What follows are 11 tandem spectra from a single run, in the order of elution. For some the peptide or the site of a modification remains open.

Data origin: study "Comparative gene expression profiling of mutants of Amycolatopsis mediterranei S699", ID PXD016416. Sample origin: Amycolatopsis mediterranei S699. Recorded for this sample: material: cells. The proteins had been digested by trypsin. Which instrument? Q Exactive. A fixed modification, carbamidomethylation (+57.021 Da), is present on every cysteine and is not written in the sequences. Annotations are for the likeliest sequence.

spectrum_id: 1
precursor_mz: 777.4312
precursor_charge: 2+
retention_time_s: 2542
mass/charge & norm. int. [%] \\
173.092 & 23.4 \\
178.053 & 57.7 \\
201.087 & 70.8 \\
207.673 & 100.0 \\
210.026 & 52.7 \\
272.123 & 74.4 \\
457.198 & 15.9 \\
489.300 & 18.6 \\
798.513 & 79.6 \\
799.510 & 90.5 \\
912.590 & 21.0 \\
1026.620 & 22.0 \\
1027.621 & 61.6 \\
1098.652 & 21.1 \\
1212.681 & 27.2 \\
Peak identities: 489.300 = y5, 798.513 = y8, 1026.620 = y10, 201.087 = b2, 272.123 = b3, 457.198 = b5, 173.092 = a2
Proposed sequence: AEAANADLPVIAVTAK
Est. probability: 0.90

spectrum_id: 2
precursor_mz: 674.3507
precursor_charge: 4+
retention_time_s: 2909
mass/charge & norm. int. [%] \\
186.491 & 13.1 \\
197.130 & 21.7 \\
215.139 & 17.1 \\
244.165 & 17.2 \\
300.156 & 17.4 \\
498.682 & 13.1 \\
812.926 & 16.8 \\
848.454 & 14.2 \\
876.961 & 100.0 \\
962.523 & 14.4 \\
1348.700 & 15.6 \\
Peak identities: 1348.700 = y13, 812.926 = y15++, 848.454 = y16++, 876.961 = y17++, 215.139 = b2, 197.130 = b2-H2O, 300.156 = internal-IDA
Proposed sequence: LTEAEIDAVGAYIQAHGGGIQRPAEK
Est. probability: 0.60

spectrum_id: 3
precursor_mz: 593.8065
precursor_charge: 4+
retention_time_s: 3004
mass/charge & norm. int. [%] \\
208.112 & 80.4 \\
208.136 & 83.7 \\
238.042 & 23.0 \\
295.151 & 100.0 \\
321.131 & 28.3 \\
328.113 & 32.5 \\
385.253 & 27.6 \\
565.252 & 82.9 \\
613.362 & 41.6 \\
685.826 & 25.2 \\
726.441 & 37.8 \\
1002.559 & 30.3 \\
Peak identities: 385.253 = y3, 613.362 = y5, 726.441 = y6, 1002.559 = y8, 565.252 = b11++, 685.826 = b13++, 328.113 = internal-PDD
Proposed sequence: SHHNVGGLPDDLQFELVEPLR
Est. probability: 0.90

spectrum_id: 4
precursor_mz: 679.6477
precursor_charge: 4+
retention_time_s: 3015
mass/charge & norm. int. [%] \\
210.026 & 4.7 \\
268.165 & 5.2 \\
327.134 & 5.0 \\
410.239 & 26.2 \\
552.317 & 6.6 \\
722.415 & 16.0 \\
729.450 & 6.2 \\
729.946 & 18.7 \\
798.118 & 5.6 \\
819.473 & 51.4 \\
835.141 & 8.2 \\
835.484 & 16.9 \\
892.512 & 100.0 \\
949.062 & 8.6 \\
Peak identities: 552.317 = y4, 722.415 = y6, 819.473 = y7, 410.239 = y7++, 835.141 = y24+++, 729.450 = b14++, 892.512 = b18++, 949.062 = b19++, 268.165 = internal-LPG
Proposed sequence: LVLATGSRPRPLPVPGGDLPGLYTLR
Est. probability: 0.60

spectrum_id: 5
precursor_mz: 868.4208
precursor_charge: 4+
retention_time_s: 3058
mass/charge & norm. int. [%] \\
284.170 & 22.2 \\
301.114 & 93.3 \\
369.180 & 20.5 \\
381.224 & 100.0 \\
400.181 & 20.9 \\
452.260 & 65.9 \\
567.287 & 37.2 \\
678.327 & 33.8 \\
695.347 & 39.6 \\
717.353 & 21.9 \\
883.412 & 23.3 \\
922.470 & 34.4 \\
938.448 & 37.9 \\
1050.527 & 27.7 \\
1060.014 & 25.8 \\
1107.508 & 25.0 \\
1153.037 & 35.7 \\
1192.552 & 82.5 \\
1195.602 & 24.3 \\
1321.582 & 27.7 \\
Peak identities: 284.170 = y2, 381.224 = y3, 452.260 = y4, 567.287 = y5, 695.347 = y6, 922.470 = y8, 1050.527 = y9, 883.412 = y15++, 1107.508 = y19++, 1192.552 = y21++, 717.353 = b7, 678.327 = y6-NH3, 301.114 = internal-NDA
Proposed sequence: VLNDAFGIEQGLM(ox)TTVHAYTQDQNLQDAPHK
Est. probability: 0.90

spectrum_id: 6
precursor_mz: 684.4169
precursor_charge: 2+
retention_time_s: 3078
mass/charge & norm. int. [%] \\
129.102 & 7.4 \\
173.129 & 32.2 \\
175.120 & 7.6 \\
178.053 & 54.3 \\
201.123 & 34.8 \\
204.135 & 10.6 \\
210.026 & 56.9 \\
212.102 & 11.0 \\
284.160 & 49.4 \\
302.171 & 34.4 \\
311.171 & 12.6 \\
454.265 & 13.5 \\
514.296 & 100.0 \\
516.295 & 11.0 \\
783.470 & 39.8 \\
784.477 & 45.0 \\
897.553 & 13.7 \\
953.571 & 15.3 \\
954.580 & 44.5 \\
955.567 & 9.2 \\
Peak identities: 204.135 = y2, 514.296 = y5, 783.470 = y8, 953.571 = y10, 201.123 = b2, 302.171 = b3, 129.102 = y1-H2O, 284.160 = b3-H2O, 454.265 = b5-H2O, 173.129 = a2, 212.102 = internal-PN, 311.171 = internal-PNV
Proposed sequence: SLTLGIVGLPNVGK
Est. probability: 0.90

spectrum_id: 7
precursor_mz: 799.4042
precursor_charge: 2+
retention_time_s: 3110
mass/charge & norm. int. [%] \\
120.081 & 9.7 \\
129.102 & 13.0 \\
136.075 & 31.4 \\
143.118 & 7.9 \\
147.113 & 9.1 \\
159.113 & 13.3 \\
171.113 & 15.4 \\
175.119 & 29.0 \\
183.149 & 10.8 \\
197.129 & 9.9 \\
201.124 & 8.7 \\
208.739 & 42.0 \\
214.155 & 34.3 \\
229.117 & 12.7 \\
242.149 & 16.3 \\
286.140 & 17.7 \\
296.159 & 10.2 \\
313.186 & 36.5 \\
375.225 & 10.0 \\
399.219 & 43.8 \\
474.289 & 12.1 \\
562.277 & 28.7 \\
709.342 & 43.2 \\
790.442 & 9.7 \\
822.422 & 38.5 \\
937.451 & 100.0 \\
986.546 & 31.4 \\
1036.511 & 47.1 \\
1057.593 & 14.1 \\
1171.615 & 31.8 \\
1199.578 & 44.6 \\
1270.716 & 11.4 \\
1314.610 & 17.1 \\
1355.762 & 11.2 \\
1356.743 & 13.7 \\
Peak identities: 175.119 = y1, 709.342 = y5, 822.422 = y6, 937.451 = y7, 1036.511 = y8, 1314.610 = y10, 171.113 = b2, 399.219 = b4, 562.277 = b5, 1199.578 = b10, 143.118 = a2, 201.124 = internal-LD-CO, 229.117 = internal-LD, 286.140 = internal-GLD, 120.081 = imm. F, 136.075 = imm. Y
Proposed sequence: LGLDYVDIFYSHR
Est. probability: 0.99
Probably co-isolated: QIAINAGLEGGVVVEK [z=2] - 147.113 = y1, 242.149 = b2, 313.186 = b3, 375.225 = y3, 474.289 = y4, 986.546 = y10

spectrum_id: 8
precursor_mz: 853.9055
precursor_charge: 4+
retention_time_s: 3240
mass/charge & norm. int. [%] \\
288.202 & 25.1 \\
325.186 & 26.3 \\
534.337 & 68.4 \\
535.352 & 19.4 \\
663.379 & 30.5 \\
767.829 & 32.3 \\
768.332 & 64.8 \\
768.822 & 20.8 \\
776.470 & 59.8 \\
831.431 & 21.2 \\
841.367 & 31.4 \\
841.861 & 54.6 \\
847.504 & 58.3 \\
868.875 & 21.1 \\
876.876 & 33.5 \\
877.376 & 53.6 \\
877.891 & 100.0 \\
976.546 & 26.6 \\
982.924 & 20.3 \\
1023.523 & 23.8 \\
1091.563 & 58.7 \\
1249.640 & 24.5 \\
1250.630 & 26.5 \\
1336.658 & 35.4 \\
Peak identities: 288.202 = y2, 534.337 = y4, 663.379 = y5, 776.470 = y6, 847.504 = y7, 976.546 = y8, 1091.563 = y9, 1249.640 = y11, 1336.658 = y12, 767.829 = b16++, 841.367 = b17++, 876.876 = b18++, 325.186 = internal-PNL, 841.861 = b17++ isotope, 877.376 = b18++ isotope
Proposed sequence: SLHDAGHSTNVGDEGGFAPNLSSADEALEFVLR
Est. probability: 0.90

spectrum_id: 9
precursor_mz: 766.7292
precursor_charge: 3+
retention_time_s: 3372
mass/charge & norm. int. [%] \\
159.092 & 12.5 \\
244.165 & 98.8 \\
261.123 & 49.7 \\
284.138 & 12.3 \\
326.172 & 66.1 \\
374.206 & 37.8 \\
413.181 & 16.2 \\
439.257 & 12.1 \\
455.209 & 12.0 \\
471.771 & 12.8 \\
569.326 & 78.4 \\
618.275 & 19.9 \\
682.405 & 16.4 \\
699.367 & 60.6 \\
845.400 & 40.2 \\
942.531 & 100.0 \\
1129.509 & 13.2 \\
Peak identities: 244.165 = y2, 569.326 = y5, 682.405 = y6, 942.531 = y8, 471.771 = y8++, 845.400 = b8, 261.123 = internal-YP, 284.138 = internal-PW, 326.172 = internal-PID, 374.206 = internal-PYL, 413.181 = internal-PWE, 455.209 = internal-PIDE, 618.275 = internal-PIDEY, 699.367 = internal-PYLPID, 159.092 = imm. W
Proposed sequence: AGVPIDEYPWEVPYLPIDPK
Est. probability: 0.90

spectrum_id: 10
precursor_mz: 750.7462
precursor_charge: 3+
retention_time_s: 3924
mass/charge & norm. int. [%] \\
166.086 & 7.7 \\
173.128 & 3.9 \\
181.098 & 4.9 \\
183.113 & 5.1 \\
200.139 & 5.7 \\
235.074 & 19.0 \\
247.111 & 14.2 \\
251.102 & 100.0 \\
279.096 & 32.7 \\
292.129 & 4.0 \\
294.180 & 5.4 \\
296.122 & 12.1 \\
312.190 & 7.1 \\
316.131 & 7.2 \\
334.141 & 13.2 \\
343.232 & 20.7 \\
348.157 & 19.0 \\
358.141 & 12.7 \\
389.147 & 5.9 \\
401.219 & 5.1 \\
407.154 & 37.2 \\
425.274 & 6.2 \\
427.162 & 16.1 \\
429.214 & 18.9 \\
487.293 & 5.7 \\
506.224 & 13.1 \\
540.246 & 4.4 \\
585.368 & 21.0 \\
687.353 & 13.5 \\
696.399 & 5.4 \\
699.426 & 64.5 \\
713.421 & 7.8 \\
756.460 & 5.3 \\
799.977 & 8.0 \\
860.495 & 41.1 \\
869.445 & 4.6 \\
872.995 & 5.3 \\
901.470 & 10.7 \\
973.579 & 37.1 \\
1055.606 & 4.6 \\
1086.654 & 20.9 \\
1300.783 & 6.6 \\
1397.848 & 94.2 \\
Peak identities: 343.232 = y3, 585.368 = y6, 713.421 = y7, 860.495 = y8, 973.579 = y9, 487.293 = y9++, 1086.654 = y10, 1300.783 = y12, 1397.848 = y13, 699.426 = y13++, 872.995 = y16++, 279.096 = b2, 407.154 = b3, 506.224 = b4, 696.399 = y7-NH3, 389.147 = b3-H2O, 251.102 = a2, 235.074 = internal-M(ox)S, 247.111 = internal-VM(ox), 292.129 = internal-YQ, 294.180 = internal-IPT-H2O, 312.190 = internal-IPT, 316.131 = internal-VM(ox)S-H2O, 334.141 = internal-VM(ox)S, 348.157 = internal-M(ox)SI, 425.274 = internal-IPTL
Proposed sequence: DYQVM(ox)SIPTLILFQGGKPVK
Est. probability: 0.99

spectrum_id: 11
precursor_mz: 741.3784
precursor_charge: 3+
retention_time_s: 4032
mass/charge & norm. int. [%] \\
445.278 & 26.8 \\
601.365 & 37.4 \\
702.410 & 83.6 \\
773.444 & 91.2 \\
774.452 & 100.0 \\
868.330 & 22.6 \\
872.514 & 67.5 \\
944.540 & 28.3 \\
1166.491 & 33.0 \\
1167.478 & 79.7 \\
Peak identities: 445.278 = y4, 601.365 = y6, 702.410 = y7, 773.444 = y8, 872.514 = y9, 1166.491 = b11
Proposed sequence: SGETEDTFIADLAVATGVGQIK
Est. probability: 0.90